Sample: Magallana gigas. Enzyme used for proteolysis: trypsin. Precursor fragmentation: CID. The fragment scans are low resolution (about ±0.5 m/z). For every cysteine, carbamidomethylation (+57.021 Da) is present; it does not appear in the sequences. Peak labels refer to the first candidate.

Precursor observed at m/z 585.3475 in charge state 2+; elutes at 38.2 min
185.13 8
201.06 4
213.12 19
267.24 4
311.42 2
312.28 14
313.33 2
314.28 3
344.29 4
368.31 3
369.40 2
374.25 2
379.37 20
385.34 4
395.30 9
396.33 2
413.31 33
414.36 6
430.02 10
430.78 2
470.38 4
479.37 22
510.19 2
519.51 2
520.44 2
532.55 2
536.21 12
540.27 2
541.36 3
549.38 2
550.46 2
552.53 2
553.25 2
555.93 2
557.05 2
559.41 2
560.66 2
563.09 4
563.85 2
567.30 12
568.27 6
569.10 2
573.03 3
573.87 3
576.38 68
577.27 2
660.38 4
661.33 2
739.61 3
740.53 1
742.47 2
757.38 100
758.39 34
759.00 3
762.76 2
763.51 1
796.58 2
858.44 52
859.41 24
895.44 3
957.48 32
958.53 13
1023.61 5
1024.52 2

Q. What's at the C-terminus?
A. Residue: lysine (K).

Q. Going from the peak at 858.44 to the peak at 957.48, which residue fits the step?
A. The match is valine (V): gap 99.04, residue mass 99.07.

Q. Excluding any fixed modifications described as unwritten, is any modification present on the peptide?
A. No reportable modification.

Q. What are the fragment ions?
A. [(374.25, "y3"), (660.38, "y6"), (757.38, "y7"), (379.37, "y7++"), (858.44, "y8"), (430.02, "y8++"), (957.48, "y9"), (479.37, "y9++"), (536.21, "y10++"), (213.12, "b2"), (312.28, "b3"), (413.31, "b4"), (510.19, "b5"), (567.30, "b6"), (895.44, "b9"), (1023.61, "b10"), (395.30, "b4-H2O"), (185.13, "a2"), (385.34, "a4"), (576.38, "p-H2O++"), (396.33, "b4-H2O iso1"), (414.36, "b4 iso1"), (661.33, "y6 iso1"), (758.39, "y7 iso1"), (859.41, "y8 iso1"), (958.53, "y9 iso1"), (1024.52, "b10 iso1")]

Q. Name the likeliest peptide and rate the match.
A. VLVTPGTQVQK
Match probability: 99%

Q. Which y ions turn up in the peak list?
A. y3, y6, y7, y8, y9 and y10.

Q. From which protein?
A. Methylcrotonoyl-CoA carboxylase subunit alpha, mitochondrial (CGI_10023847, K1RSA6), residues 1400 to 1410; number of other genes with the same peptide: 2.